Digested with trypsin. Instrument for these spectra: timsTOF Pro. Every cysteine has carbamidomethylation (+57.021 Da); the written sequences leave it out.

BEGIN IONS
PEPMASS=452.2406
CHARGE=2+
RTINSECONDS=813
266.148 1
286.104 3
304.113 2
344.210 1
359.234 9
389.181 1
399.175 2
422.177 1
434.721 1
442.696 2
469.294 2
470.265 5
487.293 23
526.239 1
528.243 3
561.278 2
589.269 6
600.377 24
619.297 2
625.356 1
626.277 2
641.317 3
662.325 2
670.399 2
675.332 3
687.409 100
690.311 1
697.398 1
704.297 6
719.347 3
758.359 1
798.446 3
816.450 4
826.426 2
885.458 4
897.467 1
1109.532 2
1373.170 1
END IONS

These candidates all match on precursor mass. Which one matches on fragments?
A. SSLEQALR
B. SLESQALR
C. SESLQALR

Option C, SESLQALR. Ion matches (b and y): 3 for A, 3 for B and 7 for C.

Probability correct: 99%
Marked peaks:
b3-H2O: 286.104
b3: 304.113
y6++: 344.210
y3: 359.234
y4-NH3: 470.265
y4: 487.293
y5: 600.377
y6: 687.409
y7-H2O: 798.446
y7: 816.450